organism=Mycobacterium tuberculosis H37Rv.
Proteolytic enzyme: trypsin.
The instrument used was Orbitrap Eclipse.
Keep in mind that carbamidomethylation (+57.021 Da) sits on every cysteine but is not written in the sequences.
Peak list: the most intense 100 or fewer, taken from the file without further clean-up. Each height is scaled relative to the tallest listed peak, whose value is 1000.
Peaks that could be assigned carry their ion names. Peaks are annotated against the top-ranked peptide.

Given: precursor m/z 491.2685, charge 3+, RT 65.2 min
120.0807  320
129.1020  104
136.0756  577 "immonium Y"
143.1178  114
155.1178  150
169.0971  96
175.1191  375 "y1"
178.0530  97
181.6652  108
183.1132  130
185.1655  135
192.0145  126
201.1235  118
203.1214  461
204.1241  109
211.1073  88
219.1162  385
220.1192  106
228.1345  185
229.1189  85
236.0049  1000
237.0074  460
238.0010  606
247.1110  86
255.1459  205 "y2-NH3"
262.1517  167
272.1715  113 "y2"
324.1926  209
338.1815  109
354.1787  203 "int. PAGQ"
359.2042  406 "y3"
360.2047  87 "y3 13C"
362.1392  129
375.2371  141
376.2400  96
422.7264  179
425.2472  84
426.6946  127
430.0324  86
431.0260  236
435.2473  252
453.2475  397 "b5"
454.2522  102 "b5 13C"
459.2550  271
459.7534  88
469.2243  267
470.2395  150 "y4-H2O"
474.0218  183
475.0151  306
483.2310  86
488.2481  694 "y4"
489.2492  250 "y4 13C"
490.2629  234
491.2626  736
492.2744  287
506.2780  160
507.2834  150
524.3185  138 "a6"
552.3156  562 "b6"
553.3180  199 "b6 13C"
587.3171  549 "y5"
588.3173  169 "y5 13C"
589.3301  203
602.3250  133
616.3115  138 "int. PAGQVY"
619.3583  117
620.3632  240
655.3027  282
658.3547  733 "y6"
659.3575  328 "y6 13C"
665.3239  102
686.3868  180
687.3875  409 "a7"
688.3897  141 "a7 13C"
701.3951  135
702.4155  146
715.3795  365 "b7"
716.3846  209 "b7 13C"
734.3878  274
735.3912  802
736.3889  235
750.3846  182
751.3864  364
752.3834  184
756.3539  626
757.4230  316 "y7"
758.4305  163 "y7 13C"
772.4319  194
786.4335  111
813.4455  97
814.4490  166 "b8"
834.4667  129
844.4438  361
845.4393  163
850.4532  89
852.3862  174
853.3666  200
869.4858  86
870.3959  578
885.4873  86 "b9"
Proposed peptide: VPAGQVYVAVESPR
Certainty: 0.99
Mods: none; Theoretical neutral mass: 1470.7831 Da; Cleavages seen: 9 of 13; Protein match: NADH-quinone oxidoreductase subunit D (nuoD, P9WJH5); Position in protein: 368-381; Taxon: Mycobacterium tuberculosis; Observed mass: 1470.784 Da; Order not fixed by the main ion series: V1-Q5
Looks chimeric with: M(ox)VDLMISR (2+), giving b2 (247.11), y2 (262.15), b3 (362.14), y3 (375.24), y4 (506.28), y5 (619.36), y6 (734.39)